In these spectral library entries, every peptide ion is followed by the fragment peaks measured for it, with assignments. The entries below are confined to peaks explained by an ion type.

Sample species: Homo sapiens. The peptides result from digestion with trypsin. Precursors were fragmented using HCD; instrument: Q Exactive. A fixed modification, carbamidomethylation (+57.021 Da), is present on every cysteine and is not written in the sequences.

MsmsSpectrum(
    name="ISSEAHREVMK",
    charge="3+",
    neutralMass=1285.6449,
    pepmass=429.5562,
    mz_array=[102.0551,104.0530,110.0713,129.1020,130.0860,147.1125,173.1282,201.1230,278.1527,435.7335,500.2546,543.7703,578.2759,587.2858,662.3631,799.4225,870.4589],
    intensity_array=[10,14,24,59,27,35,17,9,22,16,10,39,22,100,9,18,18],
    annotation=["immonium E","immonium M","immonium H","y1-18","y1-17","y1","a2","b2","y2","y7^2","y8^2","y9^2","y10-18^2","y10^2","y5","y6","y7"]
)
ID confidence: high

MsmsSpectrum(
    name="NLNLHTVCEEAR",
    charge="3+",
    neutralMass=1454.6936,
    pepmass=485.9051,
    mz_array=[110.0714,133.0428,175.1188,200.1391,211.1078,228.1340,239.1134,246.1558,251.1500,365.1927,375.1982,492.2211,501.2263,504.2404,548.7625,557.7682,558.2678,605.7837,606.2793,614.7891,664.2702,763.3384,846.3759,864.3858,983.4322,1001.4449],
    intensity_array=[56,16,19,97,12,20,10,45,11,11,24,47,41,31,11,7,8,9,10,17,77,43,8,100,9,33],
    annotation=["immonium H","immonium C(cam)","y1","a2","b2-17","b2","internal HT","y2","internal LH","internal NLH","y3","y8-18^2","y8^2","y4","y9-18^2","y9^2","y9^2 iso1","b10^2","y10-17^2","y10^2","y5","y6","y7-18","y7","y8-18","y8"]
)
ID confidence: high

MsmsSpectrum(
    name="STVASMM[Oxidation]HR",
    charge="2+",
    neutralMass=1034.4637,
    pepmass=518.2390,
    mz_array=[143.1176,161.0917,171.0762,171.1126,173.1283,175.1187,189.0866,201.1230,270.1443,288.1545,295.6291,312.1768,339.1458,342.6642,359.1914,365.6576,374.6641,392.1997,395.2144,415.1919,424.1980,459.2118,474.7221,486.2380,526.2540,590.2514,613.2855,677.2835,684.3222,730.3083,731.2983,748.3204,783.3903,847.3879],
    intensity_array=[10,29,26,9,12,20,43,5,50,13,3,10,14,4,3,3,16,4,8,4,11,10,4,3,13,17,53,65,100,7,3,95,47,33],
    annotation=["internal VA-28","a2","b2-18","internal VA","internal TV-28","y1","b2","internal TV","b3-18","b3","y4^2","y2","y5^2","y6-64^2","b4","y6-18^2","y6^2","y7-64^2","y3-64","y7-18^2","y7^2","y3","y8^2","prec-64^2","y4-64","y4","y5-64","y5","y6-64","y6-18","y6-17","y6","y7-64","y7"]
)
ID confidence: high